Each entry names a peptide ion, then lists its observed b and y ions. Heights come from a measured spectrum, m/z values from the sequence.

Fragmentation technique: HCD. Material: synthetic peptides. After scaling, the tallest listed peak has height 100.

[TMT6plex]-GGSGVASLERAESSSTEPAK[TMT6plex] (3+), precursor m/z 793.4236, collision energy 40
272.6864[6.0] y3(2+)
287.1917[9.0] b1
344.2131[6.0] b2
376.2757[51.0] y1
431.2452[7.0] b3
447.3128[11.0] y2
488.2666[16.0] b4
544.3656[100.0] y3
572.3196[13.0] b10(2+)
587.3350[28.0] b5
607.8382[2.0] b11(2+)
658.3721[39.0] b6
672.3595[10.0] b12(2+)
673.4082[11.0] y4
696.3701[12.0] y11(2+)
715.8755[3.0] b13(2+)
745.4042[36.0] b7
759.3915[3.0] b14(2+)
774.4559[9.0] y5
802.9075[4.0] b15(2+)
817.4333[3.0] y13(2+)
853.4313[9.0] b16(2+)
858.4882[16.0] b8
860.9494[3.0] y14(2+)
861.4879[12.0] y6
896.4680[8.0] y15(2+)
917.9526[30.0] b17(2+)
946.0021[1.0] y16(2+)
948.5200[8.0] y7
966.4790[7.0] b18(2+)
974.5129[3.0] y17(2+)
987.5308[18.0] b9
1001.9976[7.0] b19(2+)
1018.0289[2.0] y18(2+)
1035.5520[14.0] y8
1046.5397[5.0] y19(2+)
1143.6320[1.0] b10
1164.5946[6.0] y9
1235.6317[8.0] y10
1343.7117[2.0] b12
1430.7437[5.0] b13
1520.7754[2.0] y12
1791.9286[1.0] y15
1834.8981[4.0] b17

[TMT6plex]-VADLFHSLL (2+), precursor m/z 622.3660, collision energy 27
132.1019[1.0] y1
245.1860[3.0] y2
329.2386[2.0] b1
332.2180[2.0] y3
456.7607[54.0] b6(2+)
469.2769[12.0] y4
500.2767[100.0] b7(2+)
515.3027[14.0] b3
556.8187[47.0] b8(2+)
616.3453[3.0] y5
628.3867[8.0] b4
729.4294[3.0] y6
775.4551[43.0] b5
912.5141[7.0] b6

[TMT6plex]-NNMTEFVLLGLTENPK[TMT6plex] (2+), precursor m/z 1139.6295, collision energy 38
344.2131[13.0] b1
376.2757[17.0] y1
458.2561[16.0] b2
473.3285[100.0] y2
587.3714[15.0] y3
589.2966[15.0] b3
690.3442[11.0] b4
716.4140[10.0] y4
817.4617[11.0] y5
819.3868[46.0] b5
966.4553[50.0] b6
987.5672[20.0] y7
1065.5237[32.0] b7
1100.6512[10.0] y8
1178.6077[24.0] b8
1213.7354[7.0] y9
1291.6918[14.0] b9
1348.7133[9.0] b10

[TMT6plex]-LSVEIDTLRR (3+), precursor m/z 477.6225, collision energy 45
175.1190[86.0] y1
222.6557[5.0] y3(2+)
273.1795[40.0] y4(2+)
330.6930[3.0] y5(2+)
331.2201[3.0] y2
343.2543[43.0] b1
387.2350[6.0] y6(2+)
430.2863[100.0] b2
444.3041[3.0] y3
451.7563[2.0] y7(2+)
529.3547[41.0] b3
544.8066[2.0] y9(2+)
545.3518[7.0] y4
658.3973[38.0] b4
660.3787[4.0] y5
771.4814[2.0] b5
773.4628[2.0] y6
886.5083[9.0] b6
902.5054[2.0] y7